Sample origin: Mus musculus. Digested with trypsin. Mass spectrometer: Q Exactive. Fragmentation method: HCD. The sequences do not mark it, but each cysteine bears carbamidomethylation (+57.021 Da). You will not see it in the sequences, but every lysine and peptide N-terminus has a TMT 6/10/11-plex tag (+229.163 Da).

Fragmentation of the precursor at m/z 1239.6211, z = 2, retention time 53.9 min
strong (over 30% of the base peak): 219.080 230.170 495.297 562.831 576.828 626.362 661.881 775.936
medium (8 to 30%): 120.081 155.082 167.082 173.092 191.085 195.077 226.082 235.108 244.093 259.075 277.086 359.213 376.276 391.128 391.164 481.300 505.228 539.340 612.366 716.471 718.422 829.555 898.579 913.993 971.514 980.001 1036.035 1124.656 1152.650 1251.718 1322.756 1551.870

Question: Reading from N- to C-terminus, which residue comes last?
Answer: Alanine, i.e. A.

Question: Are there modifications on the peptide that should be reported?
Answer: Yes, the peptide has oxidation on M14.

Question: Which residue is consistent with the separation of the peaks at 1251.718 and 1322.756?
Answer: Taking the difference yields 71.038, in agreement with alanine (A), residue mass 71.037.

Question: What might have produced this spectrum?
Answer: EKLCYVALDFENEM[Oxidation]ATA, probability 99%

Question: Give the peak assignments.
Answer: F immonium 120.081 | y2-H2O 173.092 | tag ion 230.170 | b1 359.213 | NEM[Oxidation] internal 391.128 | y4-H2O 391.164 | LDFE internal 505.228 | b2 716.471 | b8++ 718.422 | b9++ 775.936 | b3 829.555 | b11++ 913.993 | a5 1124.656 | b5 1152.650 | b6 1251.718 | b7 1322.756

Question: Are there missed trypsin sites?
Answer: The chain stayed uncut after K2, which makes 1.

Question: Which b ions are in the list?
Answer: b1, b2, b3, b5, b6, b7, b8, b9 and b11.

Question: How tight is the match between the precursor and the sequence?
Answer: Computed m/z 1239.6185, giving +2.1 ppm error.